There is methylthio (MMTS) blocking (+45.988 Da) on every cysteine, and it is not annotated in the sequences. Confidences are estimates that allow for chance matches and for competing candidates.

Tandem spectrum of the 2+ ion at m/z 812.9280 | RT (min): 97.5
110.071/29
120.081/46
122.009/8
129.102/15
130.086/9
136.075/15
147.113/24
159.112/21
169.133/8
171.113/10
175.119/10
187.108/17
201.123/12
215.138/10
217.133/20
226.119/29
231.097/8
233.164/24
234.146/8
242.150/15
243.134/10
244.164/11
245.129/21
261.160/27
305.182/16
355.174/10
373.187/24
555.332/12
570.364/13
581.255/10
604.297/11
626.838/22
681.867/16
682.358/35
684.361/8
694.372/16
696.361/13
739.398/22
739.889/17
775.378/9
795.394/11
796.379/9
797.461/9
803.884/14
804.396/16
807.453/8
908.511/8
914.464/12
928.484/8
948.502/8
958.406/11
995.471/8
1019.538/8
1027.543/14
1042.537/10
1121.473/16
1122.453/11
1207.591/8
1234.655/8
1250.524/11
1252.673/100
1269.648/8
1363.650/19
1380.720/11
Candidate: FPQPLNMLEHLASK (confidence 99%)
PTMs: none; Theoretical neutral mass: 1623.8443 Da; Mass error: -1.8 ppm; Explained intensity: 58%; Cleavages seen: 12 of 13; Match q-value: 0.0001; Precursor neutral mass: 1623.841 Da
Ions assigned: 1252.673 -> y11, 120.081 -> Imm-F, 682.358 -> y12-17^2, 226.119 -> PQ internal, 110.071 -> Imm-H, 373.187 -> b3, 147.113 -> y1, 739.398 -> y13^2, 626.838 -> y11^2, 245.129 -> b2, 217.133 -> a2, 739.889 -> b13^2, 681.867 -> y12-18^2, 305.182 -> y3, 129.102 -> y1-18, 696.361 -> b12^2, 555.332 -> y5, 1380.720 -> y12, 604.297 -> b10^2, 215.138 -> LE-28 internal, 243.134 -> LE internal, 355.174 -> b3-18, 1042.537 -> y9, 130.086 -> y1-17, 797.461 -> y7, 1234.655 -> y11-18, 234.146 -> y2, 928.484 -> y8, 684.361 -> y6, 1207.591 -> b10

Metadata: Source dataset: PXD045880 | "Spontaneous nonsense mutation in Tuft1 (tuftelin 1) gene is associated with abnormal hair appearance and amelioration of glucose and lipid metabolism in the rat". The specimen is from Rattus norvegicus. The study asks how a spontaneous nonsense mutation in the Tuft1 gene, found in the BXH6 recombinant inbred rat strain, affects glucose and lipid metabolism. Liver proteomes of four wild-type and four Tuft1 mutant BXH6 rats were compared by label-free DDA proteomics. Digested with trypsin. For these measurements the instrument was Orbitrap Exploris 480 and fragmentation was done by HCD.